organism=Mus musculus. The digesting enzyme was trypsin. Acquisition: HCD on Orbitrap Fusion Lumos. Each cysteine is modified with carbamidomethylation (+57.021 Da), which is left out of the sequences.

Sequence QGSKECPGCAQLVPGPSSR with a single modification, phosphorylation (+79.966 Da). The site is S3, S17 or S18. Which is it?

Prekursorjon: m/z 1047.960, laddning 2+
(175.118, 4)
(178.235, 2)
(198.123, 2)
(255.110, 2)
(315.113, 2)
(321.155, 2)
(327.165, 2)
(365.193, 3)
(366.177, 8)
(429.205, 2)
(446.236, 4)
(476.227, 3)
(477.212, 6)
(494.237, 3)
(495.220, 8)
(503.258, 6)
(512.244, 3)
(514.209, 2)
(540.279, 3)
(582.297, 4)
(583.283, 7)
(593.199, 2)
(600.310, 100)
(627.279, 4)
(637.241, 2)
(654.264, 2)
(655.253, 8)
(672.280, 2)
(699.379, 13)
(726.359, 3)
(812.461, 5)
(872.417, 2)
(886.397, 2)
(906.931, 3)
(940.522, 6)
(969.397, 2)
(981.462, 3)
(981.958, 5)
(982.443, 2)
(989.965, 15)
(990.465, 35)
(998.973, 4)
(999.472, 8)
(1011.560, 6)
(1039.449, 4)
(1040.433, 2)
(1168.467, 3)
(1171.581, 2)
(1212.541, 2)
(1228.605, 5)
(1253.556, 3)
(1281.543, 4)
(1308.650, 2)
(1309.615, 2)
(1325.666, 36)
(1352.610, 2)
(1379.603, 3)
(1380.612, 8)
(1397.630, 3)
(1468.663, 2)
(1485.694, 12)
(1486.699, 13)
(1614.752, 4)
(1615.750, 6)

ion(s): y6 at 600.310, y7 at 699.379 and y13 at 1325.666 | fits: S3 | does not fit: S17. y6 at 600.310, y7 at 699.379 and y13 at 1325.666: consistent with S3, not with S18. Site: S3. Peptide: QGS[+79.9663]KECPGCAQLVPGPSSR.

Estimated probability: 99%
Peak annotations: 600.31 (y6); 1325.67 (y13); 699.38 (y7); 1486.70 (y14 M+1); 1485.69 (y14); 999.47 (precursor-H3PO4++ M+1); 583.28 (y6-NH3); 1615.75 (y15 M+1); 1011.56 (y10); 940.52 (y9); 503.26 (y5); 812.46 (y8); 1228.61 (y12); 175.12 (y1); 582.30 (y6-H2O); 1614.75 (y15); 446.24 (y4); 1039.45 (precursor-NH3++); 998.97 (precursor-H3PO4++); 512.24 (b5-H3PO4); 1397.63 (b13-H3PO4); 514.21 (internal-PGCAQ); 672.28 (b6-H3PO4); 1171.58 (y11); 1468.66 (y14-NH3); 315.11 (internal-CPG); 255.11 (b3-H3PO4); 593.20 (b5-NH3); 429.21 (y4-NH3)